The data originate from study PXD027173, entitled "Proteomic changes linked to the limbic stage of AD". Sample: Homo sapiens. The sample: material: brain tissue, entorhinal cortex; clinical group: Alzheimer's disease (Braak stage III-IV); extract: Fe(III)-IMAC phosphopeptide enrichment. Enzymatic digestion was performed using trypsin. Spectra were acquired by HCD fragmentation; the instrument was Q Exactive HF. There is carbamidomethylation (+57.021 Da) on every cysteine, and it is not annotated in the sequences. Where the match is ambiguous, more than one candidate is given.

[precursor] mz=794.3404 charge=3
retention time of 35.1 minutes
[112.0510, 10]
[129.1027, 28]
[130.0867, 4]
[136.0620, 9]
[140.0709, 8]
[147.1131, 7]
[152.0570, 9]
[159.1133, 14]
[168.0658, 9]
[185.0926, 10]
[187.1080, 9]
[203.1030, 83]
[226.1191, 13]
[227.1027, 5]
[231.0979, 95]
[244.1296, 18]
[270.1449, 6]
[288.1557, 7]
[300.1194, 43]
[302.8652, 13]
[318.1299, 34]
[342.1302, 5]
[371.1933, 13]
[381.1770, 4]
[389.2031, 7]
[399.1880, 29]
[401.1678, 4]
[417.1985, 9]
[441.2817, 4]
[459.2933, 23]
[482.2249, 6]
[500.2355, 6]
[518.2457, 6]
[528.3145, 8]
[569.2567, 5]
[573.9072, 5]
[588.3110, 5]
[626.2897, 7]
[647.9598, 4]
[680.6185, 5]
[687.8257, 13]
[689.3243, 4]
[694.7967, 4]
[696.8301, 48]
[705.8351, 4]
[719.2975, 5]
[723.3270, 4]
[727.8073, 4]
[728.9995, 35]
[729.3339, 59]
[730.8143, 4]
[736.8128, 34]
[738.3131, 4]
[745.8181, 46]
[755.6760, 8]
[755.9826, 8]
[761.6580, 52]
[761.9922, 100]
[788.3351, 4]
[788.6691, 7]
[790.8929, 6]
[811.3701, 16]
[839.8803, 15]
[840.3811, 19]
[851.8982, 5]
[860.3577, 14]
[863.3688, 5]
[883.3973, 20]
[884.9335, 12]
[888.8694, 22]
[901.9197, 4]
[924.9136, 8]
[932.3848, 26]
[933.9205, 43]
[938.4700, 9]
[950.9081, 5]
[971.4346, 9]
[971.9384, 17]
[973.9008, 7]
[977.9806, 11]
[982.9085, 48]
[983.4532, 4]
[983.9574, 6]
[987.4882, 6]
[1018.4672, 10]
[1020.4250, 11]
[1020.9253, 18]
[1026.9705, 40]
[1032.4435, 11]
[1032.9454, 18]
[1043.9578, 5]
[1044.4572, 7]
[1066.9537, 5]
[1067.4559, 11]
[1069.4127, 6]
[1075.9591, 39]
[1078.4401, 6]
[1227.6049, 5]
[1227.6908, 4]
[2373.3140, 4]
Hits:
1) TESVTSGPM(+15.99)SPEGS(+79.97)PSKS(+79.97)PSKK (prob. 95%)
Formula: C91H155N25O43P2S; Calculated monoisotopic mass: 2379.9907 Da; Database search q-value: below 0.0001; Observed mass: 2379.999 Da; Order not fixed by the main ion series: T1-E2, P8-M9, P11-S14, P15-K17, P19-K21
Marked peaks: 231.0979: b2; 203.1030: a2; 982.9085: y18++; 300.1194: b3-H2O; 933.9205: y18-H3PO4++; 1026.9705: y20-H3PO4++; 1075.9591: y20++; 318.1299: b3; 399.1880: b4-H2O; 129.1027: y1-H2O; 932.3848: y17++; 459.2933: y4; 888.8694: y16++; 883.3973: y17-H3PO4++; 840.3811: y16-H3PO4++ 13C; 1032.9454: y19++ 13C; 811.3701: y15-H3PO4++; 839.8803: y16-H3PO4++; 860.3577: y15++; 159.1133: int. SV-CO; 1032.4435: y19++; 1067.4559: y20-H2O++ 13C; 185.0926: int. SP; 938.4700: y8; 187.1080: int. SV; 417.1985: b4; 528.3145: y5-H3PO4; 147.1131: y1; 288.1557: int. SVT; 626.2897: y5; 788.6691: p-NH3+++; 973.9008: y18-H2O++; 1044.4572: y20-CH4SO++ 13C; 389.2031: a4; 270.1449: int. SVT-H2O; 500.2355: b5-H2O; 983.9574: y19-H3PO4++ 13C; 518.2457: b5; 950.9081: y18-CH4SO++; 1043.9578: y20-CH4SO++; 1066.9537: y20-H2O++; 227.1027: int. PE; 983.4532: y19-H3PO4++; 130.0867: y1-NH3; 694.7967: y12++; 441.2817: y4-H2O; 689.3243: y13-H3PO4++; 738.3131: y13++; 788.3351: p-H2O+++